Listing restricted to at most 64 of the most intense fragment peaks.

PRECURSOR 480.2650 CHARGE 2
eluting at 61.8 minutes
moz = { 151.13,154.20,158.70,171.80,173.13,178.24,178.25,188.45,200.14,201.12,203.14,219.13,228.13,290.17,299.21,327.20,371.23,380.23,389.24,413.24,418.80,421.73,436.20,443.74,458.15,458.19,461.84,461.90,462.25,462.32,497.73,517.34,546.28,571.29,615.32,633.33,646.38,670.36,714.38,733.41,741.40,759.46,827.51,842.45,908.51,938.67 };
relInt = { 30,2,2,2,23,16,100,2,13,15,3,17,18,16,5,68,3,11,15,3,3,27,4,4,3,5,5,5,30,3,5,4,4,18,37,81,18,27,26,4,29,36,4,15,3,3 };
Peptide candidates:
  VLASPCVATV (confidence 99%)
Modifications: none; Chemical formula: C42H74N10O13S; Share of listed intensity explained: 20%; Measured neutral mass: 958.515 Da
Fragment annotation:
201.12: y2-H2O
219.13: y2
290.17: y3
371.23: b4
389.24: y4
571.29: b6
670.36: b7
741.40: b8
842.45: b9

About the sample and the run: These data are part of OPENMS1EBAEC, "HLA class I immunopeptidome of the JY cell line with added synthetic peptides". This one is from Homo sapiens. Recorded for this sample: strain: JY cell line. The peptides were analyzed without enzymatic digestion. For these spectra the fragmentation method was CID.